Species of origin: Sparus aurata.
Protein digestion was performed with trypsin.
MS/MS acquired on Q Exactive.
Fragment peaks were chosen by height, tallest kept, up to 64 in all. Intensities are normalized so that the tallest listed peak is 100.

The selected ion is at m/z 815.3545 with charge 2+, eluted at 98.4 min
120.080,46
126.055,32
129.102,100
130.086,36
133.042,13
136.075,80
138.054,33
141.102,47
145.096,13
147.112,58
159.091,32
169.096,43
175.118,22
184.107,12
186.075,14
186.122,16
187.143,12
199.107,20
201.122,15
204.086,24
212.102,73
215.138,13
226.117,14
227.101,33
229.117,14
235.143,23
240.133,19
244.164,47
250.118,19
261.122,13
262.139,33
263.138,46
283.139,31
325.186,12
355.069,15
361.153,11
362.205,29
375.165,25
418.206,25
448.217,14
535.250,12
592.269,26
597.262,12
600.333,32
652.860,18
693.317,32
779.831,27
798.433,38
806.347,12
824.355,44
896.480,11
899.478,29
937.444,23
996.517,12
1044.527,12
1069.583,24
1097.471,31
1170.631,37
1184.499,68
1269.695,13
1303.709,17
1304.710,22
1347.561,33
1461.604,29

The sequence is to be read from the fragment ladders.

Precursor (2+) at m/z 815.3545: neutral mass 1628.694 Da.

Take water plus a proton (19.018) as the start and read the y series from the C-terminus:
y1 147.112: +128.094 = K
y2 262.139: +115.027 = D
y3 448.217: +186.078 = W
y4 535.250: +87.033 = S
y5 592.269: +57.019 = G
y6 693.317: +101.048 = T
y7 824.355: +131.038 = M
y8 937.444: +113.089 = L/I
y9 1097.471: +160.027 = C(+57.02)
y10 1184.499: +87.028 = S
y11 1347.561: +163.062 = Y
y12 1461.604: +114.043 = N
Step from the final y ion to the whole peptide (MH+): 168.10 = possibly A + P (order not shown)

Stepping through the b ions from the N-terminus, beginning from a proton (1.007):
b2 169.096: +168.089 = possibly A + P (order not shown)
b3 283.139: +114.043 = N
b? 806.347: +523.208 = an unread stretch

Sequence with mass gaps: [168.089]NYSC(+57.02)LMTGSWDK. Read L as L or I.

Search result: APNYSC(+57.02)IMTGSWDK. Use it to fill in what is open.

168.089 Da is AP, whose residues add up to 168.090.
Its calculated mass is 1628.696 Da, and the precursor gives 1628.694.

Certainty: very high
Assigned peaks: y1-18 = 129.102 | y1-17 = 130.086 | immonium C(cam) = 133.042 | immonium Y = 136.075 | a2 = 141.102 | y1 = 147.112 | immonium W = 159.091 | b2 = 169.096 | y2 = 262.139 | b3 = 283.139 | internal SC(+57.02)I = 361.153 | internal PNY = 375.165 | y3 = 448.217 | y4 = 535.250 | y5 = 592.269 | y6 = 693.317 | y13(2+) = 779.831 | b7 = 806.347 | y7 = 824.355 | y8 = 937.444 | y9 = 1097.471 | y10 = 1184.499 | y11 = 1347.561 | y12 = 1461.604